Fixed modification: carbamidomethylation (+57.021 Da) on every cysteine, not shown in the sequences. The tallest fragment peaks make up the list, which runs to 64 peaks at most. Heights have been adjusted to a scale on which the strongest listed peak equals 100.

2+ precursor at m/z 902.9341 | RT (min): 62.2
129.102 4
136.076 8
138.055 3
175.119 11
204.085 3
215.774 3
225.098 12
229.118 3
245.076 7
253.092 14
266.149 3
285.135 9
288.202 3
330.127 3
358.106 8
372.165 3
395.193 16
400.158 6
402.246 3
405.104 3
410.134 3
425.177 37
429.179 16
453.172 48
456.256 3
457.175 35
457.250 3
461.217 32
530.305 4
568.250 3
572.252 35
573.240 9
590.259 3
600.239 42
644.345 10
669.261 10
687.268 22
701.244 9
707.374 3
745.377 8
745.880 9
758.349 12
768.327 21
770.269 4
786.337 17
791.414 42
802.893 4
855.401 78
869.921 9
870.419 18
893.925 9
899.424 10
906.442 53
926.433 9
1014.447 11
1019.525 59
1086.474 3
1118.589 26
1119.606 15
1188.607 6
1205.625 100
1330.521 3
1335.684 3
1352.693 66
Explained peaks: y1 at 175.12 | DH-CO internal at 225.10 | ID internal at 229.12 | ED internal at 245.08 | DH internal at 253.09 | HF internal at 285.14 | y2 at 288.20 | HFS internal at 372.17 | DHF internal at 400.16 | y3 at 402.25 | a4 at 425.18 | b4 at 453.17 | y4 at 530.31 | b10-H2O^2+ at 572.25 | b5 at 600.24 | y5 at 644.35 | b6-H2O at 669.26 | b6 at 687.27 | y12^2+ at 745.38 | y12^2+ iso1 at 745.88 | a7 at 758.35 | b7-H2O at 768.33 | b7 at 786.34 | y6 at 791.41 | y13^2+ at 802.89 | precursor-H2O^2+ at 893.93 | b8 at 899.42 | y7 at 906.44 | b9 at 1014.45 | y8 at 1019.53 | y9 at 1118.59 | y10-NH3 at 1188.61 | y10 at 1205.63 | y11 at 1352.69
Proposed sequence: AEDHFSVIDFNQNIR (secure, 99%)
Modifications: none; Intensity explained: 70%; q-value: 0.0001; Taxon: Homo sapiens; Order not fixed by the main ion series: A1-E2

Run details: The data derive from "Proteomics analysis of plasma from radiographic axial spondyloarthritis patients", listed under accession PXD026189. Sample: Homo sapiens. Experimental condition: material: depleted plasma; treatment: adalimumab; clinical group: axial spondyloarthritis, responder. Protease: trypsin. Instrument of acquisition: Q Exactive HF.